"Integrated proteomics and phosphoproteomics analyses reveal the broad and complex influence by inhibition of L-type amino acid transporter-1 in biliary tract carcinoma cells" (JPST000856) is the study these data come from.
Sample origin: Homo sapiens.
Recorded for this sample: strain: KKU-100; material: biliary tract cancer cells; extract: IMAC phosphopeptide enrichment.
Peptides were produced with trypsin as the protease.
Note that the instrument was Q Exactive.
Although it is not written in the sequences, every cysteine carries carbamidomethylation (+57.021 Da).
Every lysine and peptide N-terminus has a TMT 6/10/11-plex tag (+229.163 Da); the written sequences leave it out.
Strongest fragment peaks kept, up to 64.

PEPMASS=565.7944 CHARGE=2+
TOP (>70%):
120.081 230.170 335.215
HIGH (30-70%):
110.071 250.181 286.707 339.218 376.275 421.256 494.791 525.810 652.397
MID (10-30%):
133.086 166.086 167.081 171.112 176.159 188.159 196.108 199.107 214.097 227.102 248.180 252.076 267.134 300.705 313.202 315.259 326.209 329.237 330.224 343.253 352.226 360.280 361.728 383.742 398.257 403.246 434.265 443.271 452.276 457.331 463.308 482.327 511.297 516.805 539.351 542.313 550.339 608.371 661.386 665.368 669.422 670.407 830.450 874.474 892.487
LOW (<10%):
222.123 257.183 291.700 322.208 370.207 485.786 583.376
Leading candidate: LT[+79.9663]ADVFR
Reliability: 0.85
Modified residues: phosphorylation on T2
Calculated monoisotopic mass: 1129.5736 Da
Precursor error: +0.6 ppm
Matched intensity: 20%
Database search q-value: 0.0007
Measured neutral mass: 1129.574 Da
Residues whose order the peaks leave open: T2-D4, V5-R7
Ions assigned:
y3	421.256
b1	343.253
y3-H2O	403.246
a1	315.259
parent-H3PO4^2	516.805
Imm-F	120.081
tag ion	230.170